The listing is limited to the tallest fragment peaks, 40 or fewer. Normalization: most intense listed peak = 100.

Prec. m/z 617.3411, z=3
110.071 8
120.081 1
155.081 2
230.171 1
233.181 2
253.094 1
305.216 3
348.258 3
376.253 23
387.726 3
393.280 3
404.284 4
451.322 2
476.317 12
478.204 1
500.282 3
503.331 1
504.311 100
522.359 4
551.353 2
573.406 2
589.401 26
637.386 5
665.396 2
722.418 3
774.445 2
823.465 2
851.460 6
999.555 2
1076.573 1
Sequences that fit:
1. (tmtpro)-VFNGEPGAHDAK(tmtpro) 99%
Elemental formula: C70[13C]14H130N18[15N]4O24
Theoretical neutral mass: 1848.9979 Da
Precursor error: +1.9 ppm
Intensity explained: 23%
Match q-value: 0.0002
Labelled peaks:
110.071: immonium H
120.081: immonium F
305.216: whole tag
387.726: y4++
404.284: b1+
451.322: y1+
478.204: int. PGAHD
500.282: y7++
522.359: y2+
551.353: b2+
637.386: y3+
665.396: b3+
722.418: b4+
774.445: y4+
823.465: a5+
851.460: b5+
999.555: y7+
1076.573: b8+

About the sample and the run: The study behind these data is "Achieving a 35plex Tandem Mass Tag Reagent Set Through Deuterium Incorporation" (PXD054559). Organism of origin: Homo sapiens. enzyme=trypsin. The experiment used HCD for fragmentation.